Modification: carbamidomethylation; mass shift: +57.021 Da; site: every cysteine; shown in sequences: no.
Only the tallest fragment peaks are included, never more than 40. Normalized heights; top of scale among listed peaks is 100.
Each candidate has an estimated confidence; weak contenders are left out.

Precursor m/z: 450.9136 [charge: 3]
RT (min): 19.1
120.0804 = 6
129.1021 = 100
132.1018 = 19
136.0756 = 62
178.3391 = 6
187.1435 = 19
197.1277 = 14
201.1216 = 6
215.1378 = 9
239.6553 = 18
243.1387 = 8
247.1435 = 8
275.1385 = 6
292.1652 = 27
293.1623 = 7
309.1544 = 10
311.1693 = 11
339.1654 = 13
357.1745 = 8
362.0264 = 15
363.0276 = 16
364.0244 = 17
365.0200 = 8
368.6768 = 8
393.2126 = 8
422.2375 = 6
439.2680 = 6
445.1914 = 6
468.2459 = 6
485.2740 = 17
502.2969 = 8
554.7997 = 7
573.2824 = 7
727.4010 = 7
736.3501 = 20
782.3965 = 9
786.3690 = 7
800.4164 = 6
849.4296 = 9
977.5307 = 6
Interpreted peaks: y1 +I 132.1018, y4 +KNQ 502.2969, b2 +YK 292.1652, b3 +T 393.2126, b5^2 +ID 311.1693, b6 +D 736.3501, b6^2 368.6768, b7 +L 849.4296, b8 +K 977.5307, y3-NH3 357.1745, y4-NH3 485.2740, b2-NH3 275.1385, internal-TIDD 445.1914, imm. Y 136.0756
Rank 1: YKTIDDLKNQI
Certainty: secure
PTMs: none | Theoretical neutral mass: 1349.7191 Da | Precursor error: -0.1 ppm | Explained intensity: 39% | Bond coverage: 7 of 10 | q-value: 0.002 | Organism: Homo sapiens | Measured neutral mass: 1349.719 Da | Peptide ends: one end was not made by the enzyme | Order taken from the database: Y1-K2, I4-D5, N9-Q10

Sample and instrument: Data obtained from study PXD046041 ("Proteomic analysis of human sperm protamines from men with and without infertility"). Organism of origin: Homo sapiens. The sample: material: sperm; extract: acid-extracted protamines, gel bands of protamine 1 and 2. The protease used was chymotrypsin. The instrument in this experiment was Orbitrap Fusion Lumos.